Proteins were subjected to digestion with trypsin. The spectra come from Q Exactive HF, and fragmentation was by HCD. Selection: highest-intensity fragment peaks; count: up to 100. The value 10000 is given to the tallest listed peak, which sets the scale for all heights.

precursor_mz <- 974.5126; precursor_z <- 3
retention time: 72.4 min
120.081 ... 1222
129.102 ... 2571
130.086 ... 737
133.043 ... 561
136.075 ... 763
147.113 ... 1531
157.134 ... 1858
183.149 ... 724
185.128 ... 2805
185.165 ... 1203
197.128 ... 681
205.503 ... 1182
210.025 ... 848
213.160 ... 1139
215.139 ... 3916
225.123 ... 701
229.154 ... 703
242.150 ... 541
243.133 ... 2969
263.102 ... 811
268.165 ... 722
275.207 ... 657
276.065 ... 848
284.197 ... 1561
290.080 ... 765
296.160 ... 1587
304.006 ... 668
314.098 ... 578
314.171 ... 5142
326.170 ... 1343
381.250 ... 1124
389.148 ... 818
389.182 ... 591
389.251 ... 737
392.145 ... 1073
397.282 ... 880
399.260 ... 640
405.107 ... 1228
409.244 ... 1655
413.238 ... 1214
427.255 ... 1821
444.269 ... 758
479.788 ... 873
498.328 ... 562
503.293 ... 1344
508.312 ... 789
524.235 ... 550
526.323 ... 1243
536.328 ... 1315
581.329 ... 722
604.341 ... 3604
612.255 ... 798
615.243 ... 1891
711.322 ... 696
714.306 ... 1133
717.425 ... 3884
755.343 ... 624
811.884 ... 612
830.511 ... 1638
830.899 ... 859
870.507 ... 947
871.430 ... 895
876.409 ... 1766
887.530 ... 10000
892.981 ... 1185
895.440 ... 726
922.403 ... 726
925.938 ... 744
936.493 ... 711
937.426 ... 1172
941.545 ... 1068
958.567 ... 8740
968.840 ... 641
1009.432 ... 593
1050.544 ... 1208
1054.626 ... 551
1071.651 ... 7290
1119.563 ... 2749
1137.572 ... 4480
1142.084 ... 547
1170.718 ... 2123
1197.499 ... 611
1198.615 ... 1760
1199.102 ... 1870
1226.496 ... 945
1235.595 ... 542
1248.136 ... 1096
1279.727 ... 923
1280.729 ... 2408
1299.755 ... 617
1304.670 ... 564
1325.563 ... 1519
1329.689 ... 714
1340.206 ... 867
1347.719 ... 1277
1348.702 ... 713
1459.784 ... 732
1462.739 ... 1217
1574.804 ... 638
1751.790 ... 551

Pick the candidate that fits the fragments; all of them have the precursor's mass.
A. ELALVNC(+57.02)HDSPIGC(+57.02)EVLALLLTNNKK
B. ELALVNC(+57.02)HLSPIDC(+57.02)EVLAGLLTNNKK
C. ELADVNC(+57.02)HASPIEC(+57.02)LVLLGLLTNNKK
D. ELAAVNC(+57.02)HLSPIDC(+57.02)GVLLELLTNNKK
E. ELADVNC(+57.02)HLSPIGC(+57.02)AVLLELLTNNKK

Selected: B, ELALVNC(+57.02)HLSPIDC(+57.02)EVLAGLLTNNKK. Matched b and y ions stand at 15 for A, 35 for B, 13 for C, 11 for D and 11 for E.

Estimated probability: 99%
Ions assigned: y1 = 147.113; y2 = 275.207; y3 = 389.251; y4 = 503.293; y5 = 604.341; y6 = 717.425; y7 = 830.511; y8 = 887.530; y8++ = 444.269; y9 = 958.567; y9++ = 479.788; y10 = 1071.651; y10++ = 536.328; y11 = 1170.718; y12 = 1299.755; y13 = 1459.784; y14 = 1574.804; y16++ = 892.981; y17++ = 936.493; y21++ = 1198.615; y22++ = 1248.136; y23++ = 1304.670; y24++ = 1340.206; b2 = 243.133; b3 = 314.171; b4 = 427.255; b5 = 526.323; b9 = 1050.544; b10 = 1137.572; b12 = 1347.719; b13 = 1462.739; b14++ = 811.884; b15 = 1751.790; b15++ = 876.409; b16++ = 925.938; y1-H2O = 129.102; y1-NH3 = 130.086; y8-NH3 = 870.507; y9-NH3 = 941.545; y10-NH3 = 1054.626; b2-H2O = 225.123; b3-H2O = 296.160; b4-H2O = 409.244; b5-H2O = 508.312; b10-H2O = 1119.563; b12-H2O = 1329.689; a2 = 215.139; a4 = 399.260; a5 = 498.328; p-NH3+++ = 968.840; int. LA-CO = 157.134; int. LA = 185.128; int. LV-CO = 185.165; int. LV = 213.160; int. LAG = 242.150; int. DC(+57.02) = 276.065; int. ALV = 284.197; int. C(+57.02)E = 290.080; int. PID = 326.170; int. IDC(+57.02) = 389.148; int. LALV = 397.282; int. DC(+57.02)E = 405.107; int. EVLA = 413.238; int. PIDC(+57.02)E = 615.243; immonium C(cam) = 133.043